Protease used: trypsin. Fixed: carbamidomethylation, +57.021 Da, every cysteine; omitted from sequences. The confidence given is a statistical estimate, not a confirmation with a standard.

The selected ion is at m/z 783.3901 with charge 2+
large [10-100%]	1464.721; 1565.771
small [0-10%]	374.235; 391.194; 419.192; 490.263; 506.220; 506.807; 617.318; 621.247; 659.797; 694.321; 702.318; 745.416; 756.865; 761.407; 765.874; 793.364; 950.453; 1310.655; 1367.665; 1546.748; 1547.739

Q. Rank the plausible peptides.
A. TPGYSDSLKGADNLK
Confidence: very strong

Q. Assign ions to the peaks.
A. 374.235 y3 | 391.194 a4 | 419.192 b4 | 506.220 b5 | 617.318 y6 | 621.247 b6 | 745.416 y7 | 1310.655 y12 | 1367.665 y13 | 1464.721 y14 | 1565.771 p

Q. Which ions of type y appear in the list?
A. y3, y6, y7, y12, y13 and y14.

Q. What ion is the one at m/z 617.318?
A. The peak at m/z 617.318 is the ion y6, which here means the last 6 residues (GADNLK), charge 1+.

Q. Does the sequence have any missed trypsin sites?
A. 1, located after K9.

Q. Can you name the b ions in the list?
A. b4, b5 and b6.